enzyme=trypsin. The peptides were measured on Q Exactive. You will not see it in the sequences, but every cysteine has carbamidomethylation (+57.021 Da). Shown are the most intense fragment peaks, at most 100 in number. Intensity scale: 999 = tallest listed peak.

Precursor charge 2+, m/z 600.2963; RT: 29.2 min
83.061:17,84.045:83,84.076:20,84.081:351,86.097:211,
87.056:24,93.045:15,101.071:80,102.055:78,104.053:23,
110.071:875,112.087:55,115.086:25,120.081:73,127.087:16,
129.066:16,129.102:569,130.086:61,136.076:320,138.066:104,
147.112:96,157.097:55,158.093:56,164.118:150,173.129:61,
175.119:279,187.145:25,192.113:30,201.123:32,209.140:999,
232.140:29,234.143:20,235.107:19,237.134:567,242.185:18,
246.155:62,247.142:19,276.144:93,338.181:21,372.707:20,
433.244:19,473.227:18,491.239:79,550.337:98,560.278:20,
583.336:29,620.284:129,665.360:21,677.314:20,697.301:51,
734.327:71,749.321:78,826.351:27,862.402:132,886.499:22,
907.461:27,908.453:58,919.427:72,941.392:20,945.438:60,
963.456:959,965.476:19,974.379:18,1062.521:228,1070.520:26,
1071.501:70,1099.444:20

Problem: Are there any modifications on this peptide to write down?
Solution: No, none to report.

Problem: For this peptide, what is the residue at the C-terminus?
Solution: Residue: arginine (R).

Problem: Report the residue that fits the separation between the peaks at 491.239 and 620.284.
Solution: The peaks are 129.045 apart, matching glutamate (E) with residue mass 129.043.

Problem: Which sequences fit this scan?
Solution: HVTLEEMQGR
Match probability: 99%

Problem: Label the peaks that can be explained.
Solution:
84.045,immonium E-H2O
86.097,immonium L/I
101.071,immonium Q
102.055,immonium E
104.053,immonium M
110.071,immonium H
112.087,immonium R-NH3
158.093,y1-NH3
173.129,internal VT-CO
175.119,y1
201.123,internal VT
209.140,a2
232.140,y2
237.134,b2
338.181,b3
473.227,y8-H2O^2
491.239,y4
620.284,y5
749.321,y6
862.402,y7
945.438,y8-H2O
963.456,y8
1062.521,y9

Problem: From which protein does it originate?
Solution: tRNA-binding domain-containing protein (DPMN_060387, A0A9D4C5N4), residues 233 to 242 (not unique: other genes encoding it, 1).

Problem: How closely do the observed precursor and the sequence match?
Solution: The calculated m/z is 600.2955, so the error is +1.3 ppm.